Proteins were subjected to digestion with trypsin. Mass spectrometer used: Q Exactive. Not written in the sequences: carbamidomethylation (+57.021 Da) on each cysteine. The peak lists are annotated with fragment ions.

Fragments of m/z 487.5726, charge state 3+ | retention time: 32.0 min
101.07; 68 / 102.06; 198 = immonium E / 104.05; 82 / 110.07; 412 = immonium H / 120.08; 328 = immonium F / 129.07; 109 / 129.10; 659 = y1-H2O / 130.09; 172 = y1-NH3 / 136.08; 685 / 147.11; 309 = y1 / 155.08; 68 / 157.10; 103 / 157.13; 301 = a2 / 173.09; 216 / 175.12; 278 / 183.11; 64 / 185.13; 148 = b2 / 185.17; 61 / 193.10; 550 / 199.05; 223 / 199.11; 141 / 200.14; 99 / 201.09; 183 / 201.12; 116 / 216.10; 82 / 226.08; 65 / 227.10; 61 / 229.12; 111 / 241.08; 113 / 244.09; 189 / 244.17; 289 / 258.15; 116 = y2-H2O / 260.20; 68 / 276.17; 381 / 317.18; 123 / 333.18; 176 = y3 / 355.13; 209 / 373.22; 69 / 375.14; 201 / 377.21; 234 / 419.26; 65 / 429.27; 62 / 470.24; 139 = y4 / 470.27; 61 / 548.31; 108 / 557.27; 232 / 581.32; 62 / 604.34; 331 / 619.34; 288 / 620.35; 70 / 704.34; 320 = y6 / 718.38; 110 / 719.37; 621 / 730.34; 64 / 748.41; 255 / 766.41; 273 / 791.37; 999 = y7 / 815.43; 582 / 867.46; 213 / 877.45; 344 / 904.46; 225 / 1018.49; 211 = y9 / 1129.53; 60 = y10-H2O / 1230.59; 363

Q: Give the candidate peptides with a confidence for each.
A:
#1 IAEENLSFSHGEK | 0.99
Probably mixed in: GYENMTFAEGSKK, 3+, precursor 487.90. Ions: y4 419.26, y5 548.31, y6 619.34, y7 766.41, y8 867.46